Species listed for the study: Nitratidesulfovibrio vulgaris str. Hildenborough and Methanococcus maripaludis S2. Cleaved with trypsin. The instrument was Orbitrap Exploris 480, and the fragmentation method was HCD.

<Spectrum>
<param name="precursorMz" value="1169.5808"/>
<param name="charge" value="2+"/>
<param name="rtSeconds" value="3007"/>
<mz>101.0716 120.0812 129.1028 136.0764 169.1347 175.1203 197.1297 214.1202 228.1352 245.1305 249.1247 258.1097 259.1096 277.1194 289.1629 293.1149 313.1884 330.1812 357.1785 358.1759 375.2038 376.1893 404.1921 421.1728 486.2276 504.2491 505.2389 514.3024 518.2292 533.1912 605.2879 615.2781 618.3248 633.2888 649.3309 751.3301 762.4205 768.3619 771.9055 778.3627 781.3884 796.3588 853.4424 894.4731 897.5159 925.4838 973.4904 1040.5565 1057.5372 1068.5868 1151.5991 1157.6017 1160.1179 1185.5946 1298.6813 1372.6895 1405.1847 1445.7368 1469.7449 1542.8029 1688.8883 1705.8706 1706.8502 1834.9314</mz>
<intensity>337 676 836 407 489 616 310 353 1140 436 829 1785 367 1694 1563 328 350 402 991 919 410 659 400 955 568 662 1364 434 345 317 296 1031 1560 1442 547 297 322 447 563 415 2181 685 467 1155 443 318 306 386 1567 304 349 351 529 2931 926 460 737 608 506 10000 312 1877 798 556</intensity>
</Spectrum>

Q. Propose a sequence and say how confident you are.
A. EFVQEYPFIQYLYLTDNR
ID confidence: 0.99

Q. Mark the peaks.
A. 175.12 y1+; 289.16 y2+; 404.19 y3+; 505.24 y4+; 618.32 y5+; 781.39 y6+; 894.47 y7+; 1057.54 y8+; 1185.59 y9+; 1298.68 y10+; 1445.74 y11+; 1542.80 y12+; 771.91 y12++; 1705.87 y13+; 853.44 y13++; 277.12 b2+; 376.19 b3+; 504.25 b4+; 633.29 b5+; 796.36 b6+; 259.11 b2-H2O+; 358.18 b3-H2O+; 615.28 b5-H2O+; 249.12 a2+; 768.36 a6+; 228.14 internal VQ; 245.13 internal PF; 258.11 internal QE; 293.11 internal EY; 357.18 internal VQE; 375.20 internal FVQ; 421.17 internal QEY; 518.23 internal QEYP; 762.42 internal PFIQYL; 101.07 immonium Q; 120.08 immonium F; 136.08 immonium Y

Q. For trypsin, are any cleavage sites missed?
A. No missed cleavages.